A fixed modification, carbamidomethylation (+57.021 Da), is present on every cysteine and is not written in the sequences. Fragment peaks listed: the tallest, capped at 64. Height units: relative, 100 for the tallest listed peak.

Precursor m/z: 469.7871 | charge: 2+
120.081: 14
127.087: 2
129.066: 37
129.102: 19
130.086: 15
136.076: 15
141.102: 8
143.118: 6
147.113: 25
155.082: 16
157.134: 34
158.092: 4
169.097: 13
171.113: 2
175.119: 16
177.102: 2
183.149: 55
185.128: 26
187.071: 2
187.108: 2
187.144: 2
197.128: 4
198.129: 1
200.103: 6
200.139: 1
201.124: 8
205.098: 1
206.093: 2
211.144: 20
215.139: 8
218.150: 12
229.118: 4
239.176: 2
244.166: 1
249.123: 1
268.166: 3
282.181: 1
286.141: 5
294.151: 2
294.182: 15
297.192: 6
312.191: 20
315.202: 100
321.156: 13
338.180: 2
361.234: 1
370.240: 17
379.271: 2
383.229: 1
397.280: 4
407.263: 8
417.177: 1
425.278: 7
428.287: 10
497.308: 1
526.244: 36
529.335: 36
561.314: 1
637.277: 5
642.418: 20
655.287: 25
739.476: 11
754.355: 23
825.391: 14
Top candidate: AGAPITLPAK - almost certain
Chemical formula: C43H75N11O12
Calculated monoisotopic mass: 937.5597 Da
Precursor mass error: -0.0 ppm
Cleavages seen: 8 of 9
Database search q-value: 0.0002
Protein match: Iron compound ABC transporter, periplasmic iron compound-binding protein, putative (TDE_2234, Q73KI4)
Position in protein: 41-50
Neutral mass: 937.560 Da
Residues the ladder does not order: A1-G2
Matched peaks:
129.066,b2
129.102,y1-H2O
130.086,y1-NH3
147.113,y1
200.103,b3
200.139,y2-H2O
201.124,y2-NH3
218.150,y2
282.181,int API
294.182,int PIT-H2O
297.192,y3-H2O
312.191,int PIT
315.202,y3
361.234,y7-H2O++
370.240,y7++
383.229,int APIT
425.278,int PITL
428.287,y4
529.335,y5
642.418,y6
739.476,y7
Probable co-eluting peptide: LAVEGMYR (2+), giving y1 175.119, b2 185.128, y2 338.180, y4 526.244, y5 655.287, y6 754.355, y7 825.391

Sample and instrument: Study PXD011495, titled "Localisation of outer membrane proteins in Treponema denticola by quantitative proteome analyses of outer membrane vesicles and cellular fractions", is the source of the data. The sample is from Treponema denticola ATCC 35405. For digestion, trypsin was used. The instrument used was Q Exactive.